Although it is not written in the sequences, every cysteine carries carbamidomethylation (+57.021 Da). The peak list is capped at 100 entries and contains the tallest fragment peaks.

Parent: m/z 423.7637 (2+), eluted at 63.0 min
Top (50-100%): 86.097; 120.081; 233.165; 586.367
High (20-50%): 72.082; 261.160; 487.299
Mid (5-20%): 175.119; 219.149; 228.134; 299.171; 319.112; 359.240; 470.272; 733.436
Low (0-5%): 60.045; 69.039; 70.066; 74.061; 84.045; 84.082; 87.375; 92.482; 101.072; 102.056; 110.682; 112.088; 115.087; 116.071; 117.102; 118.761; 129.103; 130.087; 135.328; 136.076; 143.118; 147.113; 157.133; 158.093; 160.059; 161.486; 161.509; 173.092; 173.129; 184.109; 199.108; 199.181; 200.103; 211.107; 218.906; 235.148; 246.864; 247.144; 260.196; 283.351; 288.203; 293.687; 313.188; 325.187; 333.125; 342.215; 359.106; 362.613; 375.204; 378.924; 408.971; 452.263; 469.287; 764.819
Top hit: LFVQALR [confident, 99%]
Chemical formula: C40H67N11O9 | Monoisotopic mass: 845.5123 Da | Precursor mass error: +0.6 ppm | Intensity explained: 87% | Cleavages seen: 6 of 6 | Taxon: Dicentrarchus labrax | Order taken from the database: none
Marked peaks:
m/z 72.08: V immonium
m/z 84.05: Q-NH3 immonium
m/z 86.10: L/I immonium
m/z 101.07: Q immonium
m/z 112.09: R-NH3 immonium
m/z 120.08: F immonium
m/z 158.09: y(1)-NH3+
m/z 175.12: y(1)+
m/z 200.10: QA internal
m/z 219.15: FV-CO internal
m/z 228.13: VQ internal
m/z 233.17: a(2)+
m/z 247.14: FV internal
m/z 261.16: b(2)+
m/z 288.20: y(2)+
m/z 293.69: y(5)++
m/z 299.17: VQA internal
m/z 313.19: QAL internal
m/z 342.22: b(3)-H2O+
m/z 359.24: y(3)+
m/z 375.20: FVQ internal
m/z 469.29: y(4)-H2O+
m/z 470.27: b(4)-H2O+
m/z 487.30: y(4)+
m/z 586.37: y(5)+
m/z 733.44: y(6)+

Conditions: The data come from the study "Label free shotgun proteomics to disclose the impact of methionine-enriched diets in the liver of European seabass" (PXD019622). The biological source of the sample is Dicentrarchus labrax. Recorded for this sample: material: liver; time: 85 days of feeding. Peptides were produced with trypsin as the protease. Measurements were performed with Q Exactive as the instrument.